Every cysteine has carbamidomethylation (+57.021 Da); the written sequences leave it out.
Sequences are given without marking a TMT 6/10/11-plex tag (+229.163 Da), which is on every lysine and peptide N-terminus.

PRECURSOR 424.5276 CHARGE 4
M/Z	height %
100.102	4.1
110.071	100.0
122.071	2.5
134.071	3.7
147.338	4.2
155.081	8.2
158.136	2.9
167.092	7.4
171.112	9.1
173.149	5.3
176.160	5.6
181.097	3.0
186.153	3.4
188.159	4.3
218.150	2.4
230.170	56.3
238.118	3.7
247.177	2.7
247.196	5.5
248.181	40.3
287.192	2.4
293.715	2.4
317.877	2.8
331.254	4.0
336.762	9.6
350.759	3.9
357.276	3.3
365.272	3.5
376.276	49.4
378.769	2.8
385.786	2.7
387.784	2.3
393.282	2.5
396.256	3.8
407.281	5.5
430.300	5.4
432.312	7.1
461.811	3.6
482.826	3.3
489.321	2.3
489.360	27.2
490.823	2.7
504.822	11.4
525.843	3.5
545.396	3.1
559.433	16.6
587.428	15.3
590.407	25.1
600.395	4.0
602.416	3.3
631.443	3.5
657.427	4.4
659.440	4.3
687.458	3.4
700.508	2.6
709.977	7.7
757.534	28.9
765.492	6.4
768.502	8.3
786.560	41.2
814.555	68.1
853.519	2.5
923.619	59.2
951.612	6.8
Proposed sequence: KIGGHGPTLK
Estimated confidence: secure
Elemental formula: C69[13C]12H138N17[15N]3O18 | Cleavages seen: 9 of 9 | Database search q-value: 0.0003 | From protein: Thioredoxin reductase 1, cytoplasmic (TXNRD1, Q16881) | Residues: 129-138 | Neutral mass: 1694.081 Da | Stretches of unproven order: none
Assigned peaks:
* 110.071 = imm H
* 814.555 = b4
* 923.619 = a5
* 230.170 = tag ion
* 376.276 = y1
* 786.560 = a4
* 757.534 = b3
* 489.360 = y2
* 590.407 = y3
* 559.433 = a1
* 587.428 = b1
* 504.822 = b6 2+
* 171.112 = int IG
* 155.081 = int GP
* 951.612 = b5
* 350.759 = b2 2+
* 687.458 = y4
* 317.877 = b5 3+
* 700.508 = b2
* 287.192 = y3-NH3 2+

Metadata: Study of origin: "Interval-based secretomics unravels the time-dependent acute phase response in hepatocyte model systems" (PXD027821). Species: Homo sapiens. Sample conditions: material: secretome (cell culture supernatant). Digestion of the proteins employed trypsin. Note that the instrument was Q Exactive.